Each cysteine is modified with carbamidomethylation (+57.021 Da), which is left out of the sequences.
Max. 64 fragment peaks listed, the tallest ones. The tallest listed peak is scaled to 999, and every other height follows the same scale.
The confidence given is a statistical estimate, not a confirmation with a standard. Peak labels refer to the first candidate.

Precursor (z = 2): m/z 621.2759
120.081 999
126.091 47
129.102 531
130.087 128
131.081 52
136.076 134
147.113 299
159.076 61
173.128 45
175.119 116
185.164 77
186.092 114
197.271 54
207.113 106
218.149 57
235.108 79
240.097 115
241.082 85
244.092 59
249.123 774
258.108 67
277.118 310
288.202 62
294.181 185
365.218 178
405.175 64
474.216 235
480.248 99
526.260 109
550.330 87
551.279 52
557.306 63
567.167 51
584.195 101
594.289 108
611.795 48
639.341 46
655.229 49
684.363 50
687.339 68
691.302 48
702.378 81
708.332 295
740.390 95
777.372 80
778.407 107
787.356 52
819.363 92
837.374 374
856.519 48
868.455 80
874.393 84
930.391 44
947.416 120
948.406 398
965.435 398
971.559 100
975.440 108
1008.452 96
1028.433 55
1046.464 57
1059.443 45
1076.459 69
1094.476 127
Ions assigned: y1+ (147.113), y2+ (294.181), y3+ (365.218), y4+ (480.248), y5+ (594.289), y6+ (708.332), y7+ (837.374), y8+ (965.435), y9+ (1094.476), b2+ (277.118), b3+ (405.175), y1-H2O+ (129.102), y1-NH3+ (130.087), y6-NH3+ (691.302), y7-H2O+ (819.363), y8-H2O+ (947.416), y8-NH3+ (948.406), y8-H2O++ (474.216), y9-H2O+ (1076.459), a2+ (249.123), EQ-H2O internal (240.097), EN internal (244.092), EQ internal (258.108), F immonium (120.081)
Likeliest peptide: FEQENNDAFK, 0.99
Chemical formula: C54H76N14O20
Monoisotopic mass: 1240.5360 Da
Precursor mass error: +1.0 ppm
Bonds covered: 9 of 9
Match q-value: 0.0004
Observed mass: 1240.537 Da

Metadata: The digesting enzyme was trypsin. Precursor fragmentation: HCD.